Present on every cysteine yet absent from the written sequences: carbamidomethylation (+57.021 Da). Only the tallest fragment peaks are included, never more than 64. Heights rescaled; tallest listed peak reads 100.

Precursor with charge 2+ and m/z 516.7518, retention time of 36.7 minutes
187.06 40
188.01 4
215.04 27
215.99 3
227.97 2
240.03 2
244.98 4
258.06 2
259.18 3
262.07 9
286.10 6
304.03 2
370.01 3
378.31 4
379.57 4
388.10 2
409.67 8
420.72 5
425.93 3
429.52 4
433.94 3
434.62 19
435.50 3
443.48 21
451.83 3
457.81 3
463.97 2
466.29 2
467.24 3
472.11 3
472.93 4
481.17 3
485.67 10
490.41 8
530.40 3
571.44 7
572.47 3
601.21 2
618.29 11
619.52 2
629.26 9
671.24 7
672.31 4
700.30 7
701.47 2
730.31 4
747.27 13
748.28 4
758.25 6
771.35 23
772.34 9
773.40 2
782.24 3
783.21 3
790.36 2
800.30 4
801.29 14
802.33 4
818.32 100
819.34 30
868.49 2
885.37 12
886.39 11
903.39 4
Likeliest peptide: TLAEREANE, 99%
Theoretical neutral mass: 1031.4884 Da
Mass error: +0.7 ppm
Share of listed intensity explained: 63%
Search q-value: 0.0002
Protein's organism: Schizosaccharomyces pombe
Measured neutral mass: 1031.489 Da
Order taken from the database: T1-L2, R5-E6
Fragment matches:
187.06 40 a2
188.01 4 none
215.04 27 b2
215.99 3 none
227.97 2 none
240.03 2 none
244.98 4 y2-NH3
258.06 2 a3
259.18 3 none
262.07 9 y2
286.10 6 b3
304.03 2 none
370.01 3 none
378.31 4 none
379.57 4 none
388.10 2 none
409.67 8 y7(2+)
420.72 5 none
425.93 3 none
429.52 4 none
433.94 3 none
434.62 19 none
435.50 3 none
443.48 21 none
451.83 3 none
457.81 3 none
463.97 2 none
466.29 2 none
467.24 3 none
472.11 3 none
472.93 4 none
481.17 3 none
485.67 10 none
490.41 8 none
530.40 3 none
571.44 7 none
572.47 3 none
601.21 2 y5-NH3
618.29 11 y5
619.52 2 none
629.26 9 none
671.24 7 none
672.31 4 none
700.30 7 b6
701.47 2 b6 isotope
730.31 4 y6-NH3
747.27 13 y6
748.28 4 y6 isotope
758.25 6 none
771.35 23 b7
772.34 9 b7 isotope
773.40 2 none
782.24 3 none
783.21 3 none
790.36 2 none
800.30 4 y7-H2O
801.29 14 y7-NH3
802.33 4 y7-NH3 isotope
818.32 100 y7
819.34 30 y7 isotope
868.49 2 none
885.37 12 b8
886.39 11 none
903.39 4 none

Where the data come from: The biological source of the sample is Schizosaccharomyces pombe OY26. Recorded for this sample: strain: oy26; material: whole cell lysate; extract: in-gel digest with GluC. The protein sample was treated with Glu-C for digestion. Mass spectrometer: LTQ Orbitrap Elite. Fragmentation method: CID. MS2 resolution: low (0.5 m/z tolerance).